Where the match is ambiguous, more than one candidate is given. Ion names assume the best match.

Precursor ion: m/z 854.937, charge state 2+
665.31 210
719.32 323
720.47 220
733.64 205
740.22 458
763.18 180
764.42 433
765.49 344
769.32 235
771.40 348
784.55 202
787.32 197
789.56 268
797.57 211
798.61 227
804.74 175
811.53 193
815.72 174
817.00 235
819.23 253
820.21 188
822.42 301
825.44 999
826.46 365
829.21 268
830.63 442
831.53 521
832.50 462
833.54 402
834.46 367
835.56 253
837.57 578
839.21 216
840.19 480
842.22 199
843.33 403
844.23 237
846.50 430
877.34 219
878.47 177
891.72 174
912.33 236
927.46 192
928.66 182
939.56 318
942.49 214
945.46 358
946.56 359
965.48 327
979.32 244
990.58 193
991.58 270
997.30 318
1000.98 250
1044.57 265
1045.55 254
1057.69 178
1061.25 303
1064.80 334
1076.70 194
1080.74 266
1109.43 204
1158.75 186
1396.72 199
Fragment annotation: 719.32 [y6], 945.46 [y8 +LL], 1044.57 [y9 +V], 665.31 [b6], 764.42 [b7 +V], 877.34 [b8 +L], 990.58 [b9 +L], 927.46 [y8-H2O]
Best match: GDHELLVLLEDWGGR
Conf.: highly likely
Other possibilities: none
Mods: none
Theoretical neutral mass: 1707.8580 Da
Matched intensity: 12%
Cleavages seen: 4 of 14
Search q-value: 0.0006
Protein match: Angiopoietin-related protein 6 (ANGPTL6, Q8NI99)
Species: Homo sapiens
Measured neutral mass: 1707.859 Da

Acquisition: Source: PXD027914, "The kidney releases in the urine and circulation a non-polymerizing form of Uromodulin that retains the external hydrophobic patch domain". Biological source: Homo sapiens. Sample details: method: Orbitrap Fusion Lumos, trypsin digest, CID. The protein sample was treated with trypsin for digestion. Peptides were fragmented with CID. The fragment scans are low resolution (about ±0.5 m/z).